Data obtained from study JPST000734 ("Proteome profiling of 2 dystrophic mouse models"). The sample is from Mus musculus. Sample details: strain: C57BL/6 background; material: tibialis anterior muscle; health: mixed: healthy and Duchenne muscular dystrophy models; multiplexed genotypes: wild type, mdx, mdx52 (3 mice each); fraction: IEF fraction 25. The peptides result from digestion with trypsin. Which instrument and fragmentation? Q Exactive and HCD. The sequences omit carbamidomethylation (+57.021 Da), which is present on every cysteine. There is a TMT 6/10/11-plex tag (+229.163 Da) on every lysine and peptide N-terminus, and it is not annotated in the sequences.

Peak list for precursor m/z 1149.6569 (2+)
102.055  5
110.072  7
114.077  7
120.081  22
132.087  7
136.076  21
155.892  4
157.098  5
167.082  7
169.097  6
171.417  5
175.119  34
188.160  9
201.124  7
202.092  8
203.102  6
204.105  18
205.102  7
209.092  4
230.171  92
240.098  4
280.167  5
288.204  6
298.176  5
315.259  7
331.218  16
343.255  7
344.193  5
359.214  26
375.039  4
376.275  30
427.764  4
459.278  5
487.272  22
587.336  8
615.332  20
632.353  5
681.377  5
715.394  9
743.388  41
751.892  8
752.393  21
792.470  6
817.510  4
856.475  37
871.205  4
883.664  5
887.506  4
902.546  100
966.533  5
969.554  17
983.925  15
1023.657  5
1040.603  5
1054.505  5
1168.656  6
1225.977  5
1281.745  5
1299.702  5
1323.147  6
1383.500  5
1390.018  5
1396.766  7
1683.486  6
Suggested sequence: EQQQLLAQLDPSLVAFLR
Confidence in the match: very strong
Next best: none
Intensity explained: 62% | Protein: RNA polymerase II-associated protein 1 (Rpap1, Q80TE0) | Protein's organism: Mus musculus | Observed mass: 2297.299 Da | Residues the ladder does not order: P11-F16
Fragment assignments:
y_1 +R 175.119
y_2 +L 288.204
y_8 902.546
b_1 +E 359.214
b_2 +Q 487.272
b_3 +Q 615.332
b_4 +Q 743.388
b_5 +L 856.475
b_6 +L 969.554
b_7 +A 1040.603
b_8 +Q 1168.656
b_9 +L 1281.745
b_10 +D 1396.766
a_1 331.218
a_2 459.278
a_3 587.336
a_4 715.394
SL internal 201.124
PSL-18 internal 280.167
PSL internal 298.176
imm(E) 102.055
imm(F) 120.081
whole tag 230.171